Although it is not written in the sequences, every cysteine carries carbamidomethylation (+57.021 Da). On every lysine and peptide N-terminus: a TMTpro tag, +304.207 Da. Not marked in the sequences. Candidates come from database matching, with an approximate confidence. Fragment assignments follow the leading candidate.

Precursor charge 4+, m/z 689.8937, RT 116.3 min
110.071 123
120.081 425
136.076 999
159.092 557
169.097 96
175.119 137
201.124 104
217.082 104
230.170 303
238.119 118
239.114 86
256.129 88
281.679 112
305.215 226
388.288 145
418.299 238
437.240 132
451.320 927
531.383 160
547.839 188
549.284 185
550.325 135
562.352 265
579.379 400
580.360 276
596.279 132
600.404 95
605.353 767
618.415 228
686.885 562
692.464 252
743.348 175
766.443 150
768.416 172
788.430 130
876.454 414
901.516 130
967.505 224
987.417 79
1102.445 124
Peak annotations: 451.32 y1 +K; 579.38 y2 +Q; 692.46 y3 +L; 549.28 b2 +ED; 547.84 b4^2+ +IK; 605.35 b5^2+ +D; 686.89 b6^2+ +Y; 768.42 b7^2+ +Y; 876.45 b9^2+ +TD; 562.35 y2-NH3; 281.68 y2-NH3^2+; 967.51 b11-H2O^2+; 201.12 internal-LS; 217.08 internal-TD; 136.08 imm. Y; 305.22 whole tag
ID: EDIKDYYTDLSILQK
Assignment confidence: confident, 99%
PTMs: only the fixed ones
Molecular formula: C107[13C]21H205N21[15N]6O38
Calculated monoisotopic mass: 2755.5465 Da
Mass error: -0.3 ppm
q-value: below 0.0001
Protein match: Apoptotic protease-activating factor 1 (APAF1, O14727)
Residues: 377-391
Protein's organism: Homo sapiens
Neutral mass: 2755.546 Da
Residues the ladder does not order: E1-D2, I3-K4, T8-D9, L10-I12

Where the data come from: Species: Homo sapiens. Enzyme: trypsin. Spectra were recorded on Orbitrap Exploris 480 using HCD fragmentation.